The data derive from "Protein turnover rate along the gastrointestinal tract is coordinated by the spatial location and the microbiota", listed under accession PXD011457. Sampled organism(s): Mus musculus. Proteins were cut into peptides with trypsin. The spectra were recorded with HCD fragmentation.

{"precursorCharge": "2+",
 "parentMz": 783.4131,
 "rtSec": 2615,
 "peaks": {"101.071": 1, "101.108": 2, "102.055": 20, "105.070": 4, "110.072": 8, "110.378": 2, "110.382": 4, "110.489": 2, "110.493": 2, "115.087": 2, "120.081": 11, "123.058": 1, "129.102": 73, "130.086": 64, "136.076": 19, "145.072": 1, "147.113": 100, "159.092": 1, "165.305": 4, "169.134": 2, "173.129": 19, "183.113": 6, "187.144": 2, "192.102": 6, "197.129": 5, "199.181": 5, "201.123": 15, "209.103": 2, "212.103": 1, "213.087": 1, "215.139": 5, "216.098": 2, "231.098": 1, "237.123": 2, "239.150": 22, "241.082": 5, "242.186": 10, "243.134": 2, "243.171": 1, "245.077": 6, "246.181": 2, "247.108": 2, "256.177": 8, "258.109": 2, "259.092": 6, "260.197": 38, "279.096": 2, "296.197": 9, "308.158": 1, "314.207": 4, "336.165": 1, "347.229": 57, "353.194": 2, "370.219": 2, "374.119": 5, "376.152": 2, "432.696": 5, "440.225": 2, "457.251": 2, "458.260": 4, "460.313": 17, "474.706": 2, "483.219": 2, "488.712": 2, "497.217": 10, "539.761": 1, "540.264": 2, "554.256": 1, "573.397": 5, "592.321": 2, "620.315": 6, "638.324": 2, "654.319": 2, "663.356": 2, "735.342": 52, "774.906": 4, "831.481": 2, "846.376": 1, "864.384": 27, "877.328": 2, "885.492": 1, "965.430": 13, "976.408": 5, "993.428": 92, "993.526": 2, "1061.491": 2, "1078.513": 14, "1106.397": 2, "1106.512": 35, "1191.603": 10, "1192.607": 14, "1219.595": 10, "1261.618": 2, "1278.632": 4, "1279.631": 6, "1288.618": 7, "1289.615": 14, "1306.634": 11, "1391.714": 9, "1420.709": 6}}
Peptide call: VRNSYDEEIISLK (0.99)
Mods: none | Mass error: +1.3 ppm | Intensity explained: 85% | Cleavages seen: 11 of 12 | Protein match: Desmoplakin (Dsp, E9Q557) | Protein's organism: Mus musculus | Measured neutral mass: 1564.812 Da
Matched peaks: imm. K = 101.11, imm. E = 102.06, y1-H2O = 129.10, y1-NH3 = 130.09, imm. Y = 136.08, y1 = 147.11, IS-CO internal = 173.13, IS-H2O internal = 183.11, IS internal = 201.12, EI-CO internal = 215.14, EE-CO internal = 231.10, b2-NH3 = 239.15, EE-H2O internal = 241.08, y2-H2O = 242.19, EI internal = 243.13, y2-NH3 = 243.17, DE internal = 245.08, b2 = 256.18, EE internal = 259.09, y2 = 260.20, YD internal = 279.10, IIS-H2O internal = 296.20, IIS internal = 314.21, y3 = 347.23, b3-NH3 = 353.19, b3 = 370.22, DEE internal = 374.12, b7^2 = 432.70, b4-NH3 = 440.23, b4 = 457.25, y4 = 460.31, b8^2 = 497.22, y5 = 573.40, a5 = 592.32, b5 = 620.32, b6 = 735.34, precursor-NH3^2 = 774.91, y7 = 831.48, b7-H2O = 846.38, b7 = 864.38, a8 = 965.43, b8-NH3 = 976.41, b8 = 993.43, a9 = 1078.51, b9 = 1106.51, a10 = 1191.60, a10+i = 1192.61, b10 = 1219.60, a11 = 1278.63, b11-H2O = 1288.62, b11 = 1306.63